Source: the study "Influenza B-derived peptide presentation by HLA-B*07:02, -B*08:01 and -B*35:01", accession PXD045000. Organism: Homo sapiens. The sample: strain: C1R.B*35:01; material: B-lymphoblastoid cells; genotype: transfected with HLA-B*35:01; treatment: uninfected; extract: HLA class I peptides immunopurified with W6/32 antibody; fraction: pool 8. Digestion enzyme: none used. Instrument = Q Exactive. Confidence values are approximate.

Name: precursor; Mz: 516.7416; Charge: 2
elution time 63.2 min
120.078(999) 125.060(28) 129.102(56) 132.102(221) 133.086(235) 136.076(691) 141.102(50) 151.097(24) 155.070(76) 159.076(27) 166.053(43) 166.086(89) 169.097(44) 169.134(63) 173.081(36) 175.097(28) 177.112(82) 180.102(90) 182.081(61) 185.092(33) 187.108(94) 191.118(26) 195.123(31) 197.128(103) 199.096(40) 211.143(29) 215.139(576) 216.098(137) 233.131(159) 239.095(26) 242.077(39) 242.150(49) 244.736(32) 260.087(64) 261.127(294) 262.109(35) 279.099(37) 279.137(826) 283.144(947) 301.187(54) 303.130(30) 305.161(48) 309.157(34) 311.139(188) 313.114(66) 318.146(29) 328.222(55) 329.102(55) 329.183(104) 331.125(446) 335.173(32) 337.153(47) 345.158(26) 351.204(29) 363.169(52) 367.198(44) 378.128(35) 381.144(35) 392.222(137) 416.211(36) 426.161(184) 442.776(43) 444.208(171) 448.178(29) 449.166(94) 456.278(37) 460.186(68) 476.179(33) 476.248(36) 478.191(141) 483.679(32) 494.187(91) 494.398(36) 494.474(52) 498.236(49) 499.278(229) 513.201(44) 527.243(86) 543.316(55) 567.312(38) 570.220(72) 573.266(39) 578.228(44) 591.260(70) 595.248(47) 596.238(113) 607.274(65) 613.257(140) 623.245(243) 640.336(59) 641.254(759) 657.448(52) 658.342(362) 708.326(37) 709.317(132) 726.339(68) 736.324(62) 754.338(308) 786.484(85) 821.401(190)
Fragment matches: {"132.102": "y1", "136.076": "imm Y", "215.139": "y2-CH4SO", "216.098": "internal SGA", "242.077": "internal DSG-H2O", "242.150": "internal GAI", "260.087": "internal DSG", "261.127": "y2-H2O", "279.137": "y2", "283.144": "a2", "311.139": "b2", "328.222": "y3-CH4SO", "329.183": "internal SGAI", "331.125": "internal DSGA", "392.222": "y3", "426.161": "b3", "456.278": "y5-CH4SO", "513.201": "b4", "543.316": "y6-CH4SO", "570.220": "b5", "613.257": "a6", "623.245": "b6-H2O", "641.254": "b6", "658.342": "y7-CH4SO", "736.324": "b7-H2O", "754.338": "b7", "821.401": "y8-CH4SO"}
Suggested sequence: FYDSGAIM[+15.9949]L [99%]
PTMs: oxidation on M8
Chemical formula: C47H69N9O15S
Theoretical neutral mass: 1031.4634 Da
Share of listed intensity explained: 57%
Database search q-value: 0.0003
Organism: Homo sapiens
Neutral mass: 1031.469 Da